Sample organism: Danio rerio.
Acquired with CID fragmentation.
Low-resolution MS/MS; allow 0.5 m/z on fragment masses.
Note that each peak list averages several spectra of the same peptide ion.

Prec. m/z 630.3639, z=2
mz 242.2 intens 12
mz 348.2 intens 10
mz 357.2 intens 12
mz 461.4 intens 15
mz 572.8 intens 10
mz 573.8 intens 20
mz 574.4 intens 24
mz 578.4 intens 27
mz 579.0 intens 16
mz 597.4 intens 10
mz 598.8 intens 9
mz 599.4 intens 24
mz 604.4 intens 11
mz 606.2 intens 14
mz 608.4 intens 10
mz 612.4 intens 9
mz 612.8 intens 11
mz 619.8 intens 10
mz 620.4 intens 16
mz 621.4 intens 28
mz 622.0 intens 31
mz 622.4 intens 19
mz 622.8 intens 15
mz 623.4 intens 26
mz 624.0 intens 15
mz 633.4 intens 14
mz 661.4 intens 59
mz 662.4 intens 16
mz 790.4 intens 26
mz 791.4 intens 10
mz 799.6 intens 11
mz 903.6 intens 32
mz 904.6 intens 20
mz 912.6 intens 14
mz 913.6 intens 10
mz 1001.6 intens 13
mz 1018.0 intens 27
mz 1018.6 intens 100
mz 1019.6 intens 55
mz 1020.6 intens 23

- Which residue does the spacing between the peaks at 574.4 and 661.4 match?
  Here the gap is 87.0, a match for serine (S) with its residue mass of 87.0.

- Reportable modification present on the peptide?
  No, none.

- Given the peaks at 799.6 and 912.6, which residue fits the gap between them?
  It works out to 113.0, which fits leucine or isoleucine (L/I) (residue mass 113.1).

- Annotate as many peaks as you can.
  [(1018.6, "y9"), (661.4, "y6"), (1019.6, "y9 isotope"), (903.6, "y8"), (621.4, "parent-H2O++"), (790.4, "y7"), (599.4, "b5"), (574.4, "y5"), (573.8, "y10++"), (904.6, "y8 isotope"), (662.4, "y6 isotope"), (461.4, "y4"), (912.6, "b8"), (1001.6, "y9-NH3"), (357.2, "b3"), (242.2, "b2"), (799.6, "b7"), (348.2, "y3"), (913.6, "b8 isotope"), (791.4, "y7 isotope")]

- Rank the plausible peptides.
  LKDLESLLNSK [high, 99%]

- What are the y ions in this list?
  y3, y4, y5, y6, y7, y8, y9 and y10.

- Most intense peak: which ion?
  The peak at m/z 1018.6 is y9: the last 9 residues (DLESLLNSK), charge 1+.

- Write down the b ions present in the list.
  b2, b3, b5, b7 and b8.